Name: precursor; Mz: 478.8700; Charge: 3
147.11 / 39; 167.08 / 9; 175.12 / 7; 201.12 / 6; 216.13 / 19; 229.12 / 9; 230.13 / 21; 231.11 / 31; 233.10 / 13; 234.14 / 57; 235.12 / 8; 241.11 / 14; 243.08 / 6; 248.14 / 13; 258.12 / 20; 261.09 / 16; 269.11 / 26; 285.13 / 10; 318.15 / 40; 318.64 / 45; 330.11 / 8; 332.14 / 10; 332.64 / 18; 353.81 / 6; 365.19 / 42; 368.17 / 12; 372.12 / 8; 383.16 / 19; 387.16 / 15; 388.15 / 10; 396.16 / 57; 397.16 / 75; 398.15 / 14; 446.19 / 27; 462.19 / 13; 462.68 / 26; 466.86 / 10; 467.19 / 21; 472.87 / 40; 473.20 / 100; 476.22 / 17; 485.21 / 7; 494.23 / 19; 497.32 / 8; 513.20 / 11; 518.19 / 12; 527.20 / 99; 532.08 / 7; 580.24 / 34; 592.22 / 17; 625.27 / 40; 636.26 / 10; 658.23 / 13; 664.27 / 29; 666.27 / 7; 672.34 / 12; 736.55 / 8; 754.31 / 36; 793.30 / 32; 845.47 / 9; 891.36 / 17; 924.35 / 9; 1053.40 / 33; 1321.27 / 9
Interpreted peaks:
147.11,y1
216.13,y2-H2O
233.10,int EM-CO
234.14,y2
241.11,int HM-CO
243.08,int EM-H2O
248.14,a2
258.12,b2-H2O
261.09,int EM
269.11,int HM
285.13,int FH
332.14,b5-H2O++
332.64,b5-NH3++
365.19,y3
387.16,y9+++
396.16,b3-NH3
397.16,b6-NH3++
398.15,int MHE
446.19,y7++
462.68,b7-NH3++
472.87,prec-H2O+++
473.20,prec-NH3+++
476.22,y4-H2O
494.23,y4
580.24,y9++
625.27,y5
664.27,b5-NH3
754.31,y6
793.30,b6-NH3
891.36,y7
924.35,b7-NH3
1053.40,b8-NH3
Assignment: QFHMHEMEMSK
Probability correct: 0.99
Calculated mass: 1433.5890 Da; Error: -0.6 ppm; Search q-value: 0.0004; Precursor neutral mass: 1433.588 Da

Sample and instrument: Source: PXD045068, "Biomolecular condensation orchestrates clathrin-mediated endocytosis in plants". The material is from Arabidopsis thaliana. Digest: trypsin. Source instrument: Q Exactive.